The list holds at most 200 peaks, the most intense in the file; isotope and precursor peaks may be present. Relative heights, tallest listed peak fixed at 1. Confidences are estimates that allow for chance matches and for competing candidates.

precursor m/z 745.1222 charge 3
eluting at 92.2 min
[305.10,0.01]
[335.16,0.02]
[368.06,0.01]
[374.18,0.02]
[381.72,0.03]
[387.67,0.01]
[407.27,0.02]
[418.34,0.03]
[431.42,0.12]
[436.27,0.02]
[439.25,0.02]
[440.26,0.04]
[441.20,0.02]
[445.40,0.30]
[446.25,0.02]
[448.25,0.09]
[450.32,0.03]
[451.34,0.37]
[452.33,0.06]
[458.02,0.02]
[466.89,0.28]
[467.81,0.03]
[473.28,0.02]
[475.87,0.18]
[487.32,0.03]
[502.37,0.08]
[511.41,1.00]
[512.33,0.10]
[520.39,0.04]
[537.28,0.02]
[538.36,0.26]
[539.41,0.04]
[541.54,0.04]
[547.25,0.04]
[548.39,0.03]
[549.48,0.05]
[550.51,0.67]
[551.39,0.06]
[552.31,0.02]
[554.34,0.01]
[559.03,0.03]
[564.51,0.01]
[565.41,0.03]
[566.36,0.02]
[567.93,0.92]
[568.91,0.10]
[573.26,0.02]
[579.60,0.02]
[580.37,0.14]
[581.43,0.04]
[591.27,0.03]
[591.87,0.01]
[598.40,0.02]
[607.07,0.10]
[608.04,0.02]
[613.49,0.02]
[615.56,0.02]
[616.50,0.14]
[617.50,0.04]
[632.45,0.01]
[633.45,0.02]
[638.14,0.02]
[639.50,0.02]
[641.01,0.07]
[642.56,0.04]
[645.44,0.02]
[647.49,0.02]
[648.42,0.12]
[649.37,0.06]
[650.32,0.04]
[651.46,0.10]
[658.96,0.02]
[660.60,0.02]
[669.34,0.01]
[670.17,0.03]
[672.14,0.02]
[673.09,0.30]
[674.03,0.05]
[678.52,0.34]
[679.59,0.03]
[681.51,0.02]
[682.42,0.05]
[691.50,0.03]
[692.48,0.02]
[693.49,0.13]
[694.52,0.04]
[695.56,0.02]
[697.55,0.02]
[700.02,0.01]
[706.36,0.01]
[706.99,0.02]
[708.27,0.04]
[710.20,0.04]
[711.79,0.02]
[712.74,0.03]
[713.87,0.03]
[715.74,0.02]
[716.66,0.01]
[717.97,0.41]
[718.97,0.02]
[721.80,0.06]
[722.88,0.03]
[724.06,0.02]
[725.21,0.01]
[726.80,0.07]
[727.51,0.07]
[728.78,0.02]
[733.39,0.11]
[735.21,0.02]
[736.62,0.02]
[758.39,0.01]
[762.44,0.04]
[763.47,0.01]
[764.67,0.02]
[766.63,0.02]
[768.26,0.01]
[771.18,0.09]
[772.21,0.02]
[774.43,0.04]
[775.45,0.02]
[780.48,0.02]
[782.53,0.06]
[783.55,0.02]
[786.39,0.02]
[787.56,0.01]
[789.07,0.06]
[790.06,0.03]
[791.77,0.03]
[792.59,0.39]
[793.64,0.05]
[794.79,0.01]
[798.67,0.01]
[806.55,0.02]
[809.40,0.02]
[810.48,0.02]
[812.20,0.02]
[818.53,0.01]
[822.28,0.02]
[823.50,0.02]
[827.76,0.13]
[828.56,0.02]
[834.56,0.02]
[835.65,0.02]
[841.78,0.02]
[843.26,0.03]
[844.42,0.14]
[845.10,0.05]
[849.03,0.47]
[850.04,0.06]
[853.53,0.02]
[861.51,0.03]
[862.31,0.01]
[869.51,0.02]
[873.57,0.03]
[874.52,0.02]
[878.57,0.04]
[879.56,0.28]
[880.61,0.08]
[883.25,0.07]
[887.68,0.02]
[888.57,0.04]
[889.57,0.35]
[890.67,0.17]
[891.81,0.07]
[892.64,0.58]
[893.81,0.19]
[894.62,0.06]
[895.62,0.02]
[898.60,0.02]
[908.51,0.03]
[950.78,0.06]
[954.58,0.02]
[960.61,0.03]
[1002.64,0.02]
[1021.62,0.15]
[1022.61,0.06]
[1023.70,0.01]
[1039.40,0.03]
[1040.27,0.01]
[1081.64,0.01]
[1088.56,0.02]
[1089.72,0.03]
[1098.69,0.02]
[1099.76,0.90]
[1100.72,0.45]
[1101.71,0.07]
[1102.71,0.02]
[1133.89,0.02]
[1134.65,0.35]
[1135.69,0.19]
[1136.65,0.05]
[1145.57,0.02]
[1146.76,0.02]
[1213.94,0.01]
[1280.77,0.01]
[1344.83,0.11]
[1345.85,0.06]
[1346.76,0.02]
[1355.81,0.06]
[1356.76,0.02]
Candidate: (+304.21)-LMVSGSAALPLPVLEK(+304.21)
How sure: near certain
Modifications: a TMTpro tag on the N-terminus and a TMTpro tag on K16 | Monoisotopic mass: 2232.3413 Da | Protein match: Malonate--CoA ligase ACSF3, mitochondrial (ACSF3, Q4G176) | Protein positions: 327-342 | Species: Homo sapiens | Precursor neutral mass: 2232.345 Da
Assignments: b1 at 418.34; y5++ at 445.40; y1 at 451.34; y1 13C at 452.33; b7++ at 475.87; b8++ at 511.41; b2 at 549.48; y7++ at 550.51; b9++ at 567.93; y2 at 580.37; y2 13C at 581.43; y8++ at 607.07; b10++ at 616.50; y9++ at 642.56; b3 at 648.42; b3 13C at 649.37; b11++ at 673.09; y3 at 693.49; y3 13C at 694.52; b13++ at 771.18; y4 at 792.59; b14++ at 827.76; b6-H2O at 861.51; b6 at 879.56; b6 13C at 880.61; y5 at 889.57; y5 13C at 890.67; y6 at 1002.64; b8 at 1021.62; b8 13C at 1022.61; y7 at 1099.76; y7 13C at 1100.72; b9 at 1134.65; b9 13C at 1135.69; b11 at 1344.83; b11 13C at 1345.85

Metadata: Organism(s): Homo sapiens. Conditions of this sample: material: retina (macular punch inferior to fovea); mixed in multiplex: post-mortem interval 12 h and 18 h, 7 donors; fraction: high pH fraction 34% acetonitrile. enzyme=trypsin. Spectra were acquired by CID fragmentation; the instrument was Orbitrap Eclipse. The fragment scans are low resolution (about ±0.5 m/z).